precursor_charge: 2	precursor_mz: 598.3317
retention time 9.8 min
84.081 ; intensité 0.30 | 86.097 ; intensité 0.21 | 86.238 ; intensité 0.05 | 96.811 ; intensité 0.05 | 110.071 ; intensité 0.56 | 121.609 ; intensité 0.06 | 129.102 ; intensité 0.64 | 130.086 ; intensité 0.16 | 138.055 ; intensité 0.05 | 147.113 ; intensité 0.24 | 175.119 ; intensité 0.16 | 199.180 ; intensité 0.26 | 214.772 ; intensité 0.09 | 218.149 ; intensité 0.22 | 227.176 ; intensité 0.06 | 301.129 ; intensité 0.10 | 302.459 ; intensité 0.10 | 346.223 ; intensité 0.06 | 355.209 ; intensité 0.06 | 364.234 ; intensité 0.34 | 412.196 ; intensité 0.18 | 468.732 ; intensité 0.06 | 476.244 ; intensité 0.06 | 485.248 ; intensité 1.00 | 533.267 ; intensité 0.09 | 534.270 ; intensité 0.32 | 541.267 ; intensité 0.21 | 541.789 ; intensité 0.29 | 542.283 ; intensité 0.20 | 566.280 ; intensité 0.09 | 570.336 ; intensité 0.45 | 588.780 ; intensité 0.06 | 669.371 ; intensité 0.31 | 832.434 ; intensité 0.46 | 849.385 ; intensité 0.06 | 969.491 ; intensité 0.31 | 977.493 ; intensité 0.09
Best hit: ILHYKGEHAK
Chance of being right: 99%
Share of listed intensity explained: 73% | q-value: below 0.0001 | Source protein: peptidylprolyl isomerase (100679156, A0A7M7H695) | Protein positions: 284-293 | Protein's organism: Nasonia vitripennis | Observed mass: 1194.649 Da | Order not fixed by the main ion series: G6-E7
Peak labels: 84.081 -> imm K-NH3, 86.097 -> imm L/I, 110.071 -> imm H, 129.102 -> y1-H2O, 130.086 -> y1-NH3, 147.113 -> y1, 199.180 -> a2, 218.149 -> y2, 227.176 -> b2, 301.129 -> internal HY, 346.223 -> b3-H2O, 355.209 -> y3, 364.234 -> b3, 476.244 -> y8-H2O^2, 485.248 -> y8^2, 541.267 -> y5, 541.789 -> y9^2, 669.371 -> y6, 832.434 -> y7, 969.491 -> y8

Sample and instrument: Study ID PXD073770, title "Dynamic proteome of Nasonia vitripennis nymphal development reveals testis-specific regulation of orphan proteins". The sample derives from Nasonia vitripennis. The digestion used trypsin. Instrument for these spectra: Q Exactive HF.